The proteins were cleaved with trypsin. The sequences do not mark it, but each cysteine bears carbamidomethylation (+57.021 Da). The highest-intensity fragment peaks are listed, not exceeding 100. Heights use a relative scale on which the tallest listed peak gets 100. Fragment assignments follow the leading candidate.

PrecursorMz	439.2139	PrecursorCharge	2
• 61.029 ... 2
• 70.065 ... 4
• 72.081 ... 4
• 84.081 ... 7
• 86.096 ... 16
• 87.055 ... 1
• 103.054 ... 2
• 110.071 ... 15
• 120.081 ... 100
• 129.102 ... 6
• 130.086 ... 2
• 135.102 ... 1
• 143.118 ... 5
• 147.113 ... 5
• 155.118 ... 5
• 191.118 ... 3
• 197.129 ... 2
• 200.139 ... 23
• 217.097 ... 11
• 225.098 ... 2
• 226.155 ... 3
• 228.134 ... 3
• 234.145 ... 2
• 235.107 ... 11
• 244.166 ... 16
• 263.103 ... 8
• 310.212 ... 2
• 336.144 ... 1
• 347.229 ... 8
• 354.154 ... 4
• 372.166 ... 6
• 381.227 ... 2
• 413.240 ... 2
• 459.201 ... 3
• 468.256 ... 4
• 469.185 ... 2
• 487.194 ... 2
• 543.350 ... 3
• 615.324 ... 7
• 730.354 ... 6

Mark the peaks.
120.081,imm. F
244.166,y2
110.071,imm. H
235.107,a2
263.103,b2
615.324,y5
84.081,imm. K-17
730.354,y6
372.166,int FSH
129.102,y1-18
147.113,y1
468.256,y4
354.154,int FSH-18
70.065,imm. P
226.155,y2-18
487.194,int DFSH
381.227,y3
130.086,y1-17
225.098,int SH

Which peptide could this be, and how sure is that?
1) FDFSHPK [99%]